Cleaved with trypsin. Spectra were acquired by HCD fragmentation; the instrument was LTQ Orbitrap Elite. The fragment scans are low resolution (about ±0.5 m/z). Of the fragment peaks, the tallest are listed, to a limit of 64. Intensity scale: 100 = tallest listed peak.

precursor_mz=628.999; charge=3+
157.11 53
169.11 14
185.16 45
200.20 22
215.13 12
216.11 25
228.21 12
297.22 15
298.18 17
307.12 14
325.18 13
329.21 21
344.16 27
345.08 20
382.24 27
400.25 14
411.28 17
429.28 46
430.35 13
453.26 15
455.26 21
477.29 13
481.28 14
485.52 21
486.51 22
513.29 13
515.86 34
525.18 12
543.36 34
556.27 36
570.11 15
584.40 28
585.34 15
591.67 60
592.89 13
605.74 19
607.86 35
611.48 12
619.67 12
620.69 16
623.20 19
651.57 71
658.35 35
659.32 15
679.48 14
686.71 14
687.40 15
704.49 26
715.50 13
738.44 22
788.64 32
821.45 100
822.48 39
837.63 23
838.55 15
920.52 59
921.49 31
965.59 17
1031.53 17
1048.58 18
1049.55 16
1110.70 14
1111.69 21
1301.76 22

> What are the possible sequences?
AILSQAPGVQVYDNPGQK
Certainty: secure
Alternative assignments: none found

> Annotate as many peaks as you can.
  821.45 y7
  651.57 y12 2+
  920.52 y8
  157.11 a2
  429.28 y4
  185.16 b2
  822.48 y7 isotope
  658.35 y6
  543.36 y5
  921.49 y8 isotope
  584.40 b6
  837.63 b9
  1301.76 y12
  738.44 b8
  623.20 prec-H2O 3+
  1048.58 y9
  965.59 b10
  1031.53 y9-NH3
  411.28 y4-H2O or y7 2+
  298.18 b3
  659.32 y6 isotope
  838.55 b9 isotope
  430.35 y4 isotope
  513.29 b5
  215.13 y4 2+

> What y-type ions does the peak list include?
y4, y5, y6, y7, y8, y9 and y12.

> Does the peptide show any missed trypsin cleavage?
There are none.

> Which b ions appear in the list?
b2, b3, b5, b6, b8, b9 and b10.

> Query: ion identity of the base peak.
The peak at m/z 821.45 is assigned to y7, which represents the last 7 residues (YDNPGQK), charge 1+.